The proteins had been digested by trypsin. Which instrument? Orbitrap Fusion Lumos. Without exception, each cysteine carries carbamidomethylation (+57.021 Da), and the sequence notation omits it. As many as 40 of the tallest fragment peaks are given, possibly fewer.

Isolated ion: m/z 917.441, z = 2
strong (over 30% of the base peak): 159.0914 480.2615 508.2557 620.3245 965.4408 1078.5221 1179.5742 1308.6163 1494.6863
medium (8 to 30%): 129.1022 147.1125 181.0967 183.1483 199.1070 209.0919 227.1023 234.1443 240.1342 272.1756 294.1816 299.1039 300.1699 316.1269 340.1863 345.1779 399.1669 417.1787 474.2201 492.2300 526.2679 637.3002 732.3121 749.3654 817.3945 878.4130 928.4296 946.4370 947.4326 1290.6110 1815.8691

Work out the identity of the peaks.
147.1125,y1+ +K
234.1443,y2+ +S
492.2300,y4+ +EE
620.3245,y5+ +K
749.3654,y6+ +E
878.4130,y7+ +E
965.4408,y8+ +S
1078.5221,y9+ +L
1179.5742,y10+ +T
1308.6163,y11+ +E
1494.6863,y12+ +W
227.1023,b2+ +EP
340.1863,b3+ +I
526.2679,b4+ +W
129.1022,y1-H2O+
345.1779,y3-H2O+
474.2201,y4-H2O+
947.4326,y8-H2O+
1290.6110,y11-H2O+
209.0919,b2-H2O+
508.2557,b4-H2O+
637.3002,b5-H2O+
199.1070,a2+
272.1756,internal IW-CO
300.1699,internal IW
316.1269,internal WE
399.1669,internal WET-H2O
417.1787,internal WET
159.0914,immonium W

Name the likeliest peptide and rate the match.
EPIWETLSEEKEESK, 0.99

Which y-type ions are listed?
y1, y2, y4, y5, y6, y7, y8, y9, y10, y11 and y12.

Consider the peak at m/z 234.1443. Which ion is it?
m/z 234.1443 is y2+: the last 2 residues (SK), charge 1+.

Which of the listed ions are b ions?
b2, b3 and b4.

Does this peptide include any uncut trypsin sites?
Yes; the enzyme missed 1, after K11.